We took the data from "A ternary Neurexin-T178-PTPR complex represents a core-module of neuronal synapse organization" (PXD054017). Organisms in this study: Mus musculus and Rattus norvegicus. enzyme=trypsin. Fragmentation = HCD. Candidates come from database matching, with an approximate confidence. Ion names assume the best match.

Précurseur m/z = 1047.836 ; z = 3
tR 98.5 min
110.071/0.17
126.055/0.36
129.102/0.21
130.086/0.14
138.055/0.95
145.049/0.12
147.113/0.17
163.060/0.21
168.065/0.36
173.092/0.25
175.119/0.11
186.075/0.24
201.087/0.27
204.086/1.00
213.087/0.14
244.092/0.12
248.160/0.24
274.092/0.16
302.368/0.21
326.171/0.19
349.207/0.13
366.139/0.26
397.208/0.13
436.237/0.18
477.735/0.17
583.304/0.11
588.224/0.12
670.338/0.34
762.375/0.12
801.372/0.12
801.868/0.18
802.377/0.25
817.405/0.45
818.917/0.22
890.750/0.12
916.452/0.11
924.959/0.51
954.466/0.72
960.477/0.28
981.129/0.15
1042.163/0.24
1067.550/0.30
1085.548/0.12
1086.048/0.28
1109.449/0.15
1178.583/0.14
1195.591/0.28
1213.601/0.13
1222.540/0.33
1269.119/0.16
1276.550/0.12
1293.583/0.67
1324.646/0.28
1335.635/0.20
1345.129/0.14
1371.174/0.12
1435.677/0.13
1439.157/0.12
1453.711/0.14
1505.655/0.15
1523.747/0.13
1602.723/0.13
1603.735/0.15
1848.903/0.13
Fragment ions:
mz,ion
110.071,H immonium
129.102,y(1)-18
130.086,y(1)-17
147.113,y(1)
173.092,a(2)
201.087,b(2)
213.087,int. PD
244.092,int. EN
248.160,y(2)
326.171,int. PDL
349.207,y(3)
397.208,int. LAPD
436.237,y(4)
477.735,y(8)^2
583.304,y(5)
588.224,b(6)
670.338,y(6)
762.375,y(13)^2
817.405,y(7)
818.917,y(14)^2
916.452,y(16)-17^2
924.959,y(16)^2
954.466,y(8)
960.477,y(17)^2
981.129,y(26)^3
1042.163,precursor-17^3
1067.550,y(9)
1085.548,y(19)^2
1086.048,y(19)^2 isotope
1109.449,b(10)
1178.583,y(10)-17
1195.591,y(10)
1213.601,y(21)^2
1222.540,b(11)
1269.119,y(22)-17^2
1276.550,b(12)-17
1293.583,b(12)
1324.646,y(11)
1345.129,b(24)-17^2
1435.677,y(12)-17
1439.157,b(26)-17^2
1505.655,b(14)
1523.747,y(13)
1848.903,y(16)
Candidates, best first:
* AENSADQQQHLAPDLAQEQIHFSFSTTK [confident, 99%]
Monoisotopic mass: 3140.4799 Da; Bonds covered: 20 of 27; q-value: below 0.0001; Order not fixed by the main ion series: A1-E2, N3-D6, P13-D14, A16-Q17